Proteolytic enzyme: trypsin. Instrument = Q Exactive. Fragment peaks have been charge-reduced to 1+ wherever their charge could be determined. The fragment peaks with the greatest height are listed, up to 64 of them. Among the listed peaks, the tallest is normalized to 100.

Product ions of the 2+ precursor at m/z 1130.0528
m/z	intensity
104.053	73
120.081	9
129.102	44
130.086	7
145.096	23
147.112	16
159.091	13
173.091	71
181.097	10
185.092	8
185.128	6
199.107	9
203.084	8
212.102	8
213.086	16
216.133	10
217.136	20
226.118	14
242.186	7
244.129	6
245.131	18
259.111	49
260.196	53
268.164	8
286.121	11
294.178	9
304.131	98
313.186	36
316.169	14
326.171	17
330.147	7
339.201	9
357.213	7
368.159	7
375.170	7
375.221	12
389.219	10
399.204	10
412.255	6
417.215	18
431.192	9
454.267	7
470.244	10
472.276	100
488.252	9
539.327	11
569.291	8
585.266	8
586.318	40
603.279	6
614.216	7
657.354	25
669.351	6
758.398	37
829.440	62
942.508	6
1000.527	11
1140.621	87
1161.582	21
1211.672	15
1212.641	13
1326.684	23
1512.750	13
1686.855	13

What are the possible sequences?
TAMLADGSWDAPTIATANPDLK (prob. 99%)

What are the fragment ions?
- y1, 147.112
- y2, 260.196
- y3, 375.221
- y4, 472.276
- y5, 586.318
- y6, 657.354
- y7, 758.398
- y8, 829.440
- y11, 1140.621
- y13, 1326.684
- y14, 1512.750
- b2, 173.091
- b3, 304.131
- b4, 417.215
- b5, 488.252
- b6, 603.279
- y1-H2O, 129.102
- y1-NH3, 130.086
- y2-H2O, 242.186
- y3-H2O, 357.213
- y4-H2O, 454.267
- y5-NH3, 569.291
- b3-H2O, 286.121
- b4-H2O, 399.204
- b5-H2O, 470.244
- b6-H2O, 585.266
- a2, 145.096
- a4, 389.219
- internal-PT-H2O, 181.097
- internal-PD-CO, 185.092
- internal-LA, 185.128
- internal-PT, 199.107
- internal-AM, 203.084
- internal-NP, 212.102
- internal-PD, 213.086
- internal-ML-CO, 217.136
- internal-ATA-H2O, 226.118
- internal-ATA, 244.129
- internal-ML, 245.131
- internal-AML, 316.169
- internal-PDL, 326.171
- internal-MLAD, 431.192
- imm. M, 104.053
- imm. W, 159.091

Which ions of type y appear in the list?
y1, y2, y3, y4, y5, y6, y7, y8, y11, y13 and y14.